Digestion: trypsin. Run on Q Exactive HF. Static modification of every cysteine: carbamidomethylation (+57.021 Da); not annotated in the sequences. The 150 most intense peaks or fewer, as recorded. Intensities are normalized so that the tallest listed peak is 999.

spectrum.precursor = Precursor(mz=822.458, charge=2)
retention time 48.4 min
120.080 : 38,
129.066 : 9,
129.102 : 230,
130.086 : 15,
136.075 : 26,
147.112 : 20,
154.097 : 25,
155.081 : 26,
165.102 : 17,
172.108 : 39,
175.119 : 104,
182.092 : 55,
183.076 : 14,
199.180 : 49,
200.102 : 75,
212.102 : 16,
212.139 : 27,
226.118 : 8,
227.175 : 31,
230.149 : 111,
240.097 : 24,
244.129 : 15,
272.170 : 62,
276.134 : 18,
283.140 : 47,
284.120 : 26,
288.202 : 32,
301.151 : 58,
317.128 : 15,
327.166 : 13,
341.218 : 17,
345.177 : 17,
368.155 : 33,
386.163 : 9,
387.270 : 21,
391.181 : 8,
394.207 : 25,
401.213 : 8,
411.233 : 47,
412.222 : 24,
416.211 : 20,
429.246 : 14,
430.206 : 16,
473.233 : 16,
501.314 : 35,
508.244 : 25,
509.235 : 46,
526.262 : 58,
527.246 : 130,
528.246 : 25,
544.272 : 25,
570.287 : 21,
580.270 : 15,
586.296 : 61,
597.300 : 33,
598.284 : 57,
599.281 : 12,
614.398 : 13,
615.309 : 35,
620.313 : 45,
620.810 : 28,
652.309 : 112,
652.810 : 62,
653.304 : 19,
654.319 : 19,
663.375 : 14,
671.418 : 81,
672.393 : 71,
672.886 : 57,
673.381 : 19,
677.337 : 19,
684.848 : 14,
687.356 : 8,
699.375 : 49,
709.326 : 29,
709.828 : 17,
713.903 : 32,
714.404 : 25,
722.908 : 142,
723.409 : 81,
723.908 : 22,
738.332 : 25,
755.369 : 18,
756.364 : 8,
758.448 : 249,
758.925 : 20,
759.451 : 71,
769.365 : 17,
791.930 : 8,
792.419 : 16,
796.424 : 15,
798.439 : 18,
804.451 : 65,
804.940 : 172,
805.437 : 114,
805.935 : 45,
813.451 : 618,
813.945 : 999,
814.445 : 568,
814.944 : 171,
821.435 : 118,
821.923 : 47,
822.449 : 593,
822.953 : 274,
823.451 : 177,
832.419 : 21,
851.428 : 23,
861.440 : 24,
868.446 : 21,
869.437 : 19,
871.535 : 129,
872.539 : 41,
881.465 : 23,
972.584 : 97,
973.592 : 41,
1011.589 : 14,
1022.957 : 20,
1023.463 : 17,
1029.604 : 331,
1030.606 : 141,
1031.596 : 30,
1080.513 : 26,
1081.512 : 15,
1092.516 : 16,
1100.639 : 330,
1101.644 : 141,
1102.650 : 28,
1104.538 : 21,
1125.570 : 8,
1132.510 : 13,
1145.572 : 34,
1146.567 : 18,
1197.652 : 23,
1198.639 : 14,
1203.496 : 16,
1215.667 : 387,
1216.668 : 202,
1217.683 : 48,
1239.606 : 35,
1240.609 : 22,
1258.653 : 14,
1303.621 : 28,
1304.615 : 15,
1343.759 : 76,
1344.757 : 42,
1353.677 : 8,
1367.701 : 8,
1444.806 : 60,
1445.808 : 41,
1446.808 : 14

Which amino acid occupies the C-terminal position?
Arginine [R].

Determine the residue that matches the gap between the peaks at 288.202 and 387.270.
Here the gap is 99.068, a match for valine (V) with its residue mass of 99.068.

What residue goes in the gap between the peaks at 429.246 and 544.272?
The residue matching the gap of 115.026 is aspartate (D), residue mass 115.027.

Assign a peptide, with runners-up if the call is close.
1. QATKDAGTISGLNVLR, 0.99

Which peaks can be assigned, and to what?
129.066 (internal-AG); 172.108 (a2); 175.119 (y1); 182.092 (b2-H2O); 183.076 (b2-NH3); 200.102 (b2); 212.139 (internal-TK-H2O); 230.149 (internal-TK); 244.129 (internal-KD); 283.140 (b3-H2O); 288.202 (y2); 301.151 (b3); 327.166 (internal-TKD-H2O); 345.177 (internal-TKD); 387.270 (y3); 411.233 (b4-H2O); 412.222 (b4-NH3); 416.211 (internal-ATKD); 429.246 (b4); 501.314 (y4); 526.262 (b5-H2O); 527.246 (b5-NH3); 528.246 (b5-NH3 isotope); 544.272 (b5); 597.300 (b6-H2O); 598.284 (b6-NH3); 614.398 (y5); 615.309 (b6); 620.313 (b13-H2O++); 620.810 (b13-H2O++ isotope); 654.319 (b7-H2O); 663.375 (y13-H2O++); 671.418 (y6); 713.903 (y14-H2O++); 714.404 (y14-H2O++ isotope); 722.908 (y14++); 723.409 (y14++ isotope); 723.908 (y14++ 2nd isotope); 755.369 (b8-H2O); 758.448 (y7); 759.451 (y7 isotope); 813.451 (prec-H2O++); 813.945 (prec-NH3++); 814.445 (prec-NH3++ isotope); 814.944 (prec-NH3++ 2nd isotope); 868.446 (b9-H2O); 869.437 (b9-NH3); 871.535 (y8); 872.539 (y8 isotope); 972.584 (y9); 973.592 (y9 isotope); 1011.589 (y10-H2O); 1029.604 (y10); 1030.606 (y10 isotope); 1100.639 (y11); 1101.644 (y11 isotope); 1102.650 (y11 2nd isotope); 1197.652 (y12-H2O); 1198.639 (y12-NH3); 1215.667 (y12); 1216.668 (y12 isotope); 1343.759 (y13); 1344.757 (y13 isotope); 1444.806 (y14); 1445.808 (y14 isotope); 1446.808 (y14 2nd isotope)
Another precursor seems to contribute: LINPNM(ox)M(ox)VLGQEPR [z=2] - 227.175 (b2); 272.170 (y2); 341.218 (b3); 401.213 (y3); 586.296 (y5); 699.375 (y6); 1092.516 (y9)